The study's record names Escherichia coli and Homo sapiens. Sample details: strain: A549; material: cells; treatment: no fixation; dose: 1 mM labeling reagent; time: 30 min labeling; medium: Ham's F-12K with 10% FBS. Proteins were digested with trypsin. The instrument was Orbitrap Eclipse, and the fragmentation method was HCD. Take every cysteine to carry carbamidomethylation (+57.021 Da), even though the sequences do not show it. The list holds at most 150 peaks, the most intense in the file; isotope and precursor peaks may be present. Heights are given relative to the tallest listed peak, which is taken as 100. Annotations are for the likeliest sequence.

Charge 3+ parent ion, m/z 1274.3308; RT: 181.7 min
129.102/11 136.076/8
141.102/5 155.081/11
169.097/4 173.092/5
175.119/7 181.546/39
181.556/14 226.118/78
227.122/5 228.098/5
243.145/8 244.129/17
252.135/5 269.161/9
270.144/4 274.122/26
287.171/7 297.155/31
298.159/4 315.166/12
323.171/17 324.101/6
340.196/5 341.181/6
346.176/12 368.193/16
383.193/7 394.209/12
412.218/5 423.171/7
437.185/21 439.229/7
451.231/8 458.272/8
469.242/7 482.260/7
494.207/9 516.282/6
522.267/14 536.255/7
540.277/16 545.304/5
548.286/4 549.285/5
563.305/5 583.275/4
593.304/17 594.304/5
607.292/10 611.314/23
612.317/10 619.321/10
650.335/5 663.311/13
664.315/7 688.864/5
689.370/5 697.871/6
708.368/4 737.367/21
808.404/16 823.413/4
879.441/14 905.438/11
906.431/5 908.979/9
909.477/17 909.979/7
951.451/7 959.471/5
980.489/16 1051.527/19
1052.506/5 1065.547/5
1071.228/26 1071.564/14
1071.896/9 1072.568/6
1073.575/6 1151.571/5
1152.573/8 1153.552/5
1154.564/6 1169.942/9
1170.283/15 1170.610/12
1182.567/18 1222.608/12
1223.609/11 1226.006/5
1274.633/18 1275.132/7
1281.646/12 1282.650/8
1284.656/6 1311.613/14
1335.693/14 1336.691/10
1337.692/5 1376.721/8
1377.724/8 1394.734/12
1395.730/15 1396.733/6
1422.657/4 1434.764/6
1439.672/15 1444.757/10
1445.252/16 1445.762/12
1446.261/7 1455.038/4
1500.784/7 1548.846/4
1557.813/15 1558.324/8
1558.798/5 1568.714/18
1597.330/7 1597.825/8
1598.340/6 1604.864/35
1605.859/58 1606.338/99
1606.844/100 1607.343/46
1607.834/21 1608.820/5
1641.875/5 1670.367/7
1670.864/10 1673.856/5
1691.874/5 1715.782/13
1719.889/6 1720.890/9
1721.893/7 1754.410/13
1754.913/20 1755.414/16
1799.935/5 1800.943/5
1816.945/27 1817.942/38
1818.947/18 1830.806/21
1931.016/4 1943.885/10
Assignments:
175.119: y1 +R
458.272: y4 +PVS
545.304: y5 +S
951.451: y8 +ENY
1151.571: y10 +SL
1222.608: y11 +A
1335.693: y12 +I
1434.764: y13 +V
1604.864: y15 +GL
1719.889: y16 +N[Deamidated]
1816.945: y17 +P
908.979: y17++
1444.757: y26++
173.092: b2 +AT
244.129: b3 +A
315.166: b4 +A
412.218: b5 +P
540.277: b7 +AG
611.314: b8 +A
708.368: b9 +P
346.176: y6-NH3++
1597.330: y29-NH3++
155.081: b2-H2O
226.118: b3-H2O
297.155: b4-H2O
394.209: b5-H2O
522.267: b7-H2O
593.304: b8-H2O
1673.856: b33-NH3++
287.171: a4
323.171: int(PPQ)
341.181: int(TAAP)
383.193: int(LPN[Deamidated]G)
451.231: int(PQPQ)
482.260: int(PN[Deamidated]GLV)
548.286: int(PPQPQ)
583.275: int(PQDLE)
663.311: int(PPQPQD)
136.076: immonium Y
227.122: b3-H2O isotope
298.159: b4-H2O isotope
594.304: b8-H2O isotope
612.317: b8 isotope
664.315: int(PPQPQD) isotope
909.477: y17++ isotope
909.979: y17++ 2nd isotope
1223.609: y11 isotope
1336.691: y12 isotope
1337.692: y12 2nd isotope
1445.252: y26++ isotope
1445.762: y26++ 2nd isotope
1446.261: y26++ 3rd isotope
1597.825: y29-NH3++ isotope
1598.340: y29-NH3++ 2nd isotope
1605.859: y15 isotope
1720.890: y16 isotope
1721.893: y16 2nd isotope
1817.942: y17 isotope
1818.947: y17 2nd isotope
Ranking:
1. ATAAPAGAPPQPQDLEFTKLPN[Deamidated]GLVIASLENYSPVSR - 0.98
Calculated mass: 3819.9683 Da; Precursor mass error: +0.6 ppm; Intensity explained: 40%; Bond coverage: 19 of 36; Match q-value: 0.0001; Protein: Cytochrome b-c1 complex subunit 2, mitochondrial (UQCRC2, P22695); Residues: 24-60; Organism: Homo sapiens